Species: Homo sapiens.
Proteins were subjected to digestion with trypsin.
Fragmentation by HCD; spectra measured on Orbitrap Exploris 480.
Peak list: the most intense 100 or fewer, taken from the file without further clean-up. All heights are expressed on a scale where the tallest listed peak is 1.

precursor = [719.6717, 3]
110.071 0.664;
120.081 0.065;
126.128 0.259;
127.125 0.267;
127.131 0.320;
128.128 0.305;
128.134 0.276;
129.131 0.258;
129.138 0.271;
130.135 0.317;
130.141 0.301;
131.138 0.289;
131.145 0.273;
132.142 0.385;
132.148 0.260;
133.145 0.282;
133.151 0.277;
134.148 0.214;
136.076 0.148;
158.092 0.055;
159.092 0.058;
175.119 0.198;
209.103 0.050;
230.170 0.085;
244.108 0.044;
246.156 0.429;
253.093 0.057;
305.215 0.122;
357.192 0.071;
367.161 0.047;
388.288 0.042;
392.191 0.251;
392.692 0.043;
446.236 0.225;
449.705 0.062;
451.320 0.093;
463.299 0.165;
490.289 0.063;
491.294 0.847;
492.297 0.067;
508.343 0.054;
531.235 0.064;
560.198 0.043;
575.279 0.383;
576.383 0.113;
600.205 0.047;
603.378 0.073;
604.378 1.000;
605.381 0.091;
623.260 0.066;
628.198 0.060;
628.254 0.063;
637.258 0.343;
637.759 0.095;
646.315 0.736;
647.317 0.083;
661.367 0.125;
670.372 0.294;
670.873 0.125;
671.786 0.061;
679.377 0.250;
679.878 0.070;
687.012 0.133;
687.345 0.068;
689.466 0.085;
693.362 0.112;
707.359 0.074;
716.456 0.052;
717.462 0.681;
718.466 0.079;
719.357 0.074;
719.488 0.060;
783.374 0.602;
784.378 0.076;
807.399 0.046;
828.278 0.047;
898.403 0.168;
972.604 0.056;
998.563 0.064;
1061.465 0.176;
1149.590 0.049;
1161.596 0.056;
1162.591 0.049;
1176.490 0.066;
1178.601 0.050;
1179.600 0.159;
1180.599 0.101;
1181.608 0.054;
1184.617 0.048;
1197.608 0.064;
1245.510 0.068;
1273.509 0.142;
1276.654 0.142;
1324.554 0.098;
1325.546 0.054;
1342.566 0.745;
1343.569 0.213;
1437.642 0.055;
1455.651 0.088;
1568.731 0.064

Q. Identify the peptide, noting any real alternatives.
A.
#1 [TMTpro]-WILPS[Phospho]DYDHAEAEAR, firm, 99%

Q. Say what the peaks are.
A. 175.119 [y1], 246.156 [y2], 446.236 [y4], 575.279 [y5], 646.315 [y6], 783.374 [y7], 392.191 [y7++], 898.403 [y8], 449.705 [y8++], 1061.465 [y9], 531.235 [y9++], 1176.490 [y10], 491.294 [b1], 604.378 [b2], 717.462 [b3], 158.092 [y1-NH3], 357.192 [y3-H2O], 1245.510 [y11-H3PO4], 623.260 [y11-H3PO4++], 1342.566 [y12-H3PO4], 671.786 [y12-H3PO4++], 1455.651 [y13-H3PO4], 1568.731 [y14-H3PO4], 998.563 [b6-H3PO4], 1276.654 [b8-H3PO4], 707.359 [b9-H3PO4++], 807.399 [b11-H3PO4++], 463.299 [a1], 576.383 [a2], 689.466 [a3], 687.012 [prec-H3PO4+++], 209.103 [internal HA], 253.093 [internal DH], 110.071 [Imm-H], 136.076 [Imm-Y], 159.092 [Imm-W], 305.215 [tag ion], 126.128 [reporter], 127.125 [reporter], 127.131 [reporter], 128.128 [reporter], 128.134 [reporter], 129.131 [reporter], 129.138 [reporter], 130.135 [reporter], 130.141 [reporter], 131.138 [reporter], 131.145 [reporter], 132.142 [reporter], 132.148 [reporter], 133.145 [reporter], 133.151 [reporter], 134.148 [reporter], 392.692 [y7++ isotope], 492.297 [b1 isotope], 605.381 [b2 isotope], 647.317 [y6 isotope], 687.345 [prec-H3PO4+++ isotope], 718.466 [b3 isotope], 784.378 [y7 isotope], 1343.569 [y12-H3PO4 isotope]

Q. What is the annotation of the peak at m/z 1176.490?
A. The peak at m/z 1176.490 belongs to y10, i.e. the last 10 residues (DYDHAEAEAR), charge 1+.

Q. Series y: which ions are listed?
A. y1, y2, y4, y5, y6, y7, y8, y9 and y10.